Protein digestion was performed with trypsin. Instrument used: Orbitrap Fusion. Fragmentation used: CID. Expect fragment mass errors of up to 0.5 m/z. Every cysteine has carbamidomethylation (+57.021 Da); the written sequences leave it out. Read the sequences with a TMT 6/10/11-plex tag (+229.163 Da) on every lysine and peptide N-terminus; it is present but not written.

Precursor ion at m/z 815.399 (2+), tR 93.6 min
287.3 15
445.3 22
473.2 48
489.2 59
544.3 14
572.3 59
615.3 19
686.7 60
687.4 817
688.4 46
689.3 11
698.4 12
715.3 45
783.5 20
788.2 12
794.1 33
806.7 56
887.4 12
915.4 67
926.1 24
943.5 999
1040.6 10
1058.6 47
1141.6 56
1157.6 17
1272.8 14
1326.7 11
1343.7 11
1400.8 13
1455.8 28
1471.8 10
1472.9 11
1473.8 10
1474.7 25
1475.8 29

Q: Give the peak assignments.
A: y4 489.2, y6 715.3, y8 943.5, y9 1058.6, b2 473.2, b3 572.3, b4 687.4, b6 915.4, b8 1141.6, b11 1455.8, a2 445.3, p-18^2 806.7, b4 isotope 688.4

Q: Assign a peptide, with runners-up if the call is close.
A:
1) GWVDPMPEANER (confidence 0.99)

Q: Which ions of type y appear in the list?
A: y4, y6, y8 and y9.

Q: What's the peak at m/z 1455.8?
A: m/z 1455.8: b11, the first 11 residues (GWVDPMPEANE), charge 1+.

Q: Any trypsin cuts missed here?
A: Zero.